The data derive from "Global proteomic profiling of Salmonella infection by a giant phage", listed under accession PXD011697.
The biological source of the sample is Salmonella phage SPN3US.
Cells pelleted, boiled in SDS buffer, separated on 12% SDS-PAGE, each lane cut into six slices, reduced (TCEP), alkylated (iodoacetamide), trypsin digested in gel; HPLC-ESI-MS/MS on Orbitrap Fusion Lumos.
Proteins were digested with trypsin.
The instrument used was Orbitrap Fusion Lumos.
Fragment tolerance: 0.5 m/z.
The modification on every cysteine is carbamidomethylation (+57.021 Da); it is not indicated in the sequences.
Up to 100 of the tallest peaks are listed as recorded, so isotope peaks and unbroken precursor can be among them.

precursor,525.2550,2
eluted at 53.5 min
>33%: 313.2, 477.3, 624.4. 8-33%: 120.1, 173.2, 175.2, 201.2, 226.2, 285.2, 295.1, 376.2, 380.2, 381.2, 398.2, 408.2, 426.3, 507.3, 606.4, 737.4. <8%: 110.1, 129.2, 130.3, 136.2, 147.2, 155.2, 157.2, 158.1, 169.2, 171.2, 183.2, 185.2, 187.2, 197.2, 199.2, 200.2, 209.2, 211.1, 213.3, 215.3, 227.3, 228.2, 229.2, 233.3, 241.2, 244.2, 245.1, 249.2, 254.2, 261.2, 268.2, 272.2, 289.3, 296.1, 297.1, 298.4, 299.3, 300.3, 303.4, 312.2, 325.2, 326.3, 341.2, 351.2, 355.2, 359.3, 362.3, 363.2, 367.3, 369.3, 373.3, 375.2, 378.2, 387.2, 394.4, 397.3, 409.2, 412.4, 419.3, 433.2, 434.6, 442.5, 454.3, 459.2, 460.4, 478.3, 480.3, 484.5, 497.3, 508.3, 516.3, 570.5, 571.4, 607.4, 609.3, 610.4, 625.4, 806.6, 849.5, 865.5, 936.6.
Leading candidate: [Gln->pyro-Glu]-QNSLFTSNR 99%
Monoisotopic mass: 1048.4938 Da; Mass error: +1.6 ppm; Explained intensity: 52%; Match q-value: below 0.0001; Neutral mass: 1048.495 Da; Stretches of unproven order: Q1-N2, S7-N8
Annotated peaks: 624.4 y(5)+; 477.3 y(4)+; 313.2 b(3)+; 376.2 y(3)+; 398.2 a(4)+; 426.3 b(4)+; 408.2 b(4)-H2O+; 295.1 b(3)-H2O+; 175.2 y(1)+; 606.4 y(5)-H2O+; 120.1 Imm-F; 226.2 b(2)+; 737.4 y(6)+; 285.2 a(3)+; 157.2 y(1)-H2O+; 625.4 y(5)+ iso1; 272.2 y(2)-NH3+; 459.2 y(4)-H2O+; 478.3 y(4)+ iso1